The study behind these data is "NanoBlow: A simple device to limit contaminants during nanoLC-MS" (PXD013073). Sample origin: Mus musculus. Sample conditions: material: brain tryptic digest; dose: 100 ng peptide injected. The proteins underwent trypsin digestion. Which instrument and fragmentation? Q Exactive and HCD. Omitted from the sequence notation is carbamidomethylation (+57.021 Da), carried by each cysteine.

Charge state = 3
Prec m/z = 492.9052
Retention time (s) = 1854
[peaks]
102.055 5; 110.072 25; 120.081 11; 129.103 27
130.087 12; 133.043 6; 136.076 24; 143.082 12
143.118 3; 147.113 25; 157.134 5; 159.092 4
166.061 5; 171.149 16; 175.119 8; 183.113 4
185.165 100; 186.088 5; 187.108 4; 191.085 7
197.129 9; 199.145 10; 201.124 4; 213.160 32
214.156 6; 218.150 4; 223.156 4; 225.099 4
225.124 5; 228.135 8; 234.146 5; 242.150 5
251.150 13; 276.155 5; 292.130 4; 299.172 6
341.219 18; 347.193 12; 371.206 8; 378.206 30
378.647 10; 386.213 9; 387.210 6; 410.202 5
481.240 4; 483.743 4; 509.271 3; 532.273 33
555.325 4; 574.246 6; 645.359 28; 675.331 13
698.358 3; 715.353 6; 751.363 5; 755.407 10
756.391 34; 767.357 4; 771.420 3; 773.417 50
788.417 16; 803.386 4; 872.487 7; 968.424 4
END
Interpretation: VTGDDSMRMSHLK
Est. probability: 90%
Alternatives: none
Formula: C59H101N19O21S2; Precursor error: +5.2 ppm; Backbone bonds with an ion: 3 of 12; Organism: Mus musculus; Order not fixed by the main ion series: V1-T2, G3-M7, R8-L12
Fragment annotation:
- y1-H2O, 129.103
- y1, 147.113
- Imm-H, 110.072
- y1-NH3, 130.087
- y6 2+, 386.213
- b2, 201.124
- b2-H2O, 183.113
- y6, 771.420